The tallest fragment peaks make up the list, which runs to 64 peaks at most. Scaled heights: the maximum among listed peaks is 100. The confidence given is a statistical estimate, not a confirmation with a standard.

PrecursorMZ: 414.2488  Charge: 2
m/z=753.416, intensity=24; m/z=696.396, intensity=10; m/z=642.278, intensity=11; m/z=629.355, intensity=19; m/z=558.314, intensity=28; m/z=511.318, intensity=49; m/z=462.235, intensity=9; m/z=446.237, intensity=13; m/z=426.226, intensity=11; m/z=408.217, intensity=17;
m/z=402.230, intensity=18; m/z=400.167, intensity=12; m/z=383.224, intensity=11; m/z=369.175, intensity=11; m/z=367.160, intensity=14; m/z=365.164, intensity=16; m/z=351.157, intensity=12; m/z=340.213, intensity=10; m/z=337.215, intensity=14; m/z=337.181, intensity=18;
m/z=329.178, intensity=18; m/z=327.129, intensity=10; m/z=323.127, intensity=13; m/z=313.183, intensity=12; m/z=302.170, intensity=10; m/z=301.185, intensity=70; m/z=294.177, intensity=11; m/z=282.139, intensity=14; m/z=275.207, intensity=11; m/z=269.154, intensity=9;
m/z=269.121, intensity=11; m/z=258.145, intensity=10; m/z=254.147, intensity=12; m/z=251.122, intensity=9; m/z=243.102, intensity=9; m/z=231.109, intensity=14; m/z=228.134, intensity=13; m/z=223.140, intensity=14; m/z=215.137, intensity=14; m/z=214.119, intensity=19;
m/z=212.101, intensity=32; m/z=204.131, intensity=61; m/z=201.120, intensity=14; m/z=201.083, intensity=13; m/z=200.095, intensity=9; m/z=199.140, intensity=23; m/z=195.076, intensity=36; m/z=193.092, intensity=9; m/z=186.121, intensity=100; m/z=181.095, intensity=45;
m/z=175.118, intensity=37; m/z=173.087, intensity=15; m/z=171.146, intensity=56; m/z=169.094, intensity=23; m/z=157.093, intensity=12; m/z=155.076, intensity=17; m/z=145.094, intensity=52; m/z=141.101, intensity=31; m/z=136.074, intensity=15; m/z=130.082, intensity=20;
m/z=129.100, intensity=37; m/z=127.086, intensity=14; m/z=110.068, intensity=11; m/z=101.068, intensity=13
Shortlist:
1. VVAGVTPGK [firm, 98%]
Mods: none | Formula: C37H66N10O11 | Mass error: -9.9 ppm | Share of listed intensity explained: 32% | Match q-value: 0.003 | Order not shown by the fragments: G4-V5, G8-K9
Interpreted peaks:
m/z 186.121: y2-18
m/z 301.185: y3
m/z 204.131: y2
m/z 171.146: a2
m/z 129.100: y1-18
m/z 558.314: y6
m/z 199.140: b2
m/z 629.355: y7
m/z 329.178: internal AGVT
m/z 402.230: y4

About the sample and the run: Sample conditions: organism: Leptospira biflexa; strain: serovar Patoc strain Patoc 1 (Paris); fraction: gel section 5. Protease for the digest: trypsin. Instrument used: Q Exactive.